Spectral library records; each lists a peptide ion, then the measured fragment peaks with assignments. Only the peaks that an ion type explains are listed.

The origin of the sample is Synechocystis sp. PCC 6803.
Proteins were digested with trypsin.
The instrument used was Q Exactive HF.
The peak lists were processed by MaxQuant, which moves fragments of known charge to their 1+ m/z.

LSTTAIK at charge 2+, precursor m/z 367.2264
129.102 = 13.5% <y1-H2O>
130.086 = 12.7% <y1-NH3>
147.113 = 25.0% <y1>
173.128 = 33.3% <a2>
201.123 = 22.0% <b2>
256.129 = 11.1% <int TTA-H2O>
260.196 = 15.6% <y2>
274.139 = 10.8% <int TTA>
331.233 = 11.5% <y3>
361.171 = 21.2% <int STTA>
432.281 = 15.3% <y4>
533.329 = 45.8% <y5>
602.349 = 7.0% <y6-H2O>
620.361 = 100.0% <y6>
Probability: 0.99

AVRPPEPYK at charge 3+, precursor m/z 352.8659
129.102 = 46.4% <y1-H2O>
130.086 = 29.3% <y1-NH3>
136.076 = 17.2% <immonium Y>
143.118 = 100.0% <a2>
147.113 = 53.9% <y1>
171.112 = 22.9% <b2>
233.128 = 36.8% <int PY-CO>
256.176 = 4.6% <int VR>
261.123 = 15.1% <int PY>
310.175 = 22.8% <y2>
327.214 = 17.1% <b3>
407.228 = 67.5% <y3>
424.266 = 26.5% <b4>
480.256 = 34.9% <int RPPE>
493.276 = 10.1% <y8++>
650.359 = 12.5% <b6>
730.377 = 9.9% <y6>
Probability: 0.99